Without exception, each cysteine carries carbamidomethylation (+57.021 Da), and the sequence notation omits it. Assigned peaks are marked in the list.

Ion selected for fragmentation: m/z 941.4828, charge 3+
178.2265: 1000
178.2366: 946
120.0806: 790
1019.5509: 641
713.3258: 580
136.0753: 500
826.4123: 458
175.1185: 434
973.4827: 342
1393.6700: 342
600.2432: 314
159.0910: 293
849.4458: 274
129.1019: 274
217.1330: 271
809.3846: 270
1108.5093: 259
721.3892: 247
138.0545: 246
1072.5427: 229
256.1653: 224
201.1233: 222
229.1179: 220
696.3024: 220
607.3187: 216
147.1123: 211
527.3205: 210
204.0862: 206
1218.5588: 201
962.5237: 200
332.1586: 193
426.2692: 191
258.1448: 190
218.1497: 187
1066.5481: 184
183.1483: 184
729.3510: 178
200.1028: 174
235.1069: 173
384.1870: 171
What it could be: unidentified

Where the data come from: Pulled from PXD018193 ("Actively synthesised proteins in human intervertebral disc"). Material from Homo sapiens was analysed. Disc explants cultured 7 days in hypoxia with Arg6/Lys4 SILAC medium; pulverised, GuHCl extraction, ethanol precipitation, TCEP/iodoacetamide, Trypsin/LysC digestion; nanoLC C18 50 cm, Orbitrap Fusion Lumos positive DDA HCD. Sample conditions: material: annulus fibrosus; treatment: ex vivo explant culture with heavy arginine and lysine in hypoxia (1% oxygen); time: 7 days; medium: arginine- and lysine-free alpha-MEM with 10% dialysed FBS, Arg6 and Lys4. Cleavage enzyme: trypsin. Peptides were fragmented with HCD and the spectra were recorded on Orbitrap Fusion Lumos.